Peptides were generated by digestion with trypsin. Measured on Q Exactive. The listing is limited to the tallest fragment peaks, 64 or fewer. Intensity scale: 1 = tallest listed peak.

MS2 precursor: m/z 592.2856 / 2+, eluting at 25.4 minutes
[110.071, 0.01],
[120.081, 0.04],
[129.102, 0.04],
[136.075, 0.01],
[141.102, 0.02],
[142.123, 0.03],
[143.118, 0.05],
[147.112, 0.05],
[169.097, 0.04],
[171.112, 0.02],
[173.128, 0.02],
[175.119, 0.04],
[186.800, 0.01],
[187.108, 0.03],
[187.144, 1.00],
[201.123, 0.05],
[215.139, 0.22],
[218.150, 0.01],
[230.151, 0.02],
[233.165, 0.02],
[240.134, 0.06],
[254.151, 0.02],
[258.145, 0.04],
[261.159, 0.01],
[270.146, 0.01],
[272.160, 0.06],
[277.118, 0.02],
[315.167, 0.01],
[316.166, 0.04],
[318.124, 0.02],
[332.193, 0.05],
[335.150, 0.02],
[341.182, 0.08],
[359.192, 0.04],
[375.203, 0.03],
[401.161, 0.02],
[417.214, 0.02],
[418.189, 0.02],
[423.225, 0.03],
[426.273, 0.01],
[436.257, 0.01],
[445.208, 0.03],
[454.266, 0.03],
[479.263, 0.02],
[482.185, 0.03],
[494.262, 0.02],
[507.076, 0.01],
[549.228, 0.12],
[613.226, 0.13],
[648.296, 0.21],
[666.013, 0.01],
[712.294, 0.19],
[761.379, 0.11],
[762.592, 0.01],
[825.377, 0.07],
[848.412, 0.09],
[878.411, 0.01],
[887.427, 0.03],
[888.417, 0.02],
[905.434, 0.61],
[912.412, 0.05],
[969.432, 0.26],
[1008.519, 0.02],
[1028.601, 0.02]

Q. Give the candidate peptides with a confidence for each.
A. TLGSIVMM(+15.99)C(+57.02)R
Match confidence: 0.95

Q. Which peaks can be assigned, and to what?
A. internal LG-CO (143.118); internal LG (171.112); internal SI-CO (173.128); y1+ (175.119); a2+ (187.144); internal SI (201.123); b2+ (215.139); internal LGS-H2O (240.134); b3-H2O+ (254.151); internal LGS (258.145); b3+ (272.160); y2-NH3+ (318.124); y2+ (335.150); b4-H2O+ (341.182); b4+ (359.192); y3-CH4SO+ (418.189); b5-H2O+ (454.266); y3+ (482.185); y4-CH4SO+ (549.228); y4+ (613.226); y5-CH4SO+ (648.296); y5+ (712.294); y6-CH4SO+ (761.379); y6+ (825.377); y7-CH4SO+ (848.412); y8-CH4SO+ (905.434); y7+ (912.412); y8+ (969.432)

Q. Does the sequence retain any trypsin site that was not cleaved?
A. Missed sites: 0.

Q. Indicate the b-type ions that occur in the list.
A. b2, b3 and b4.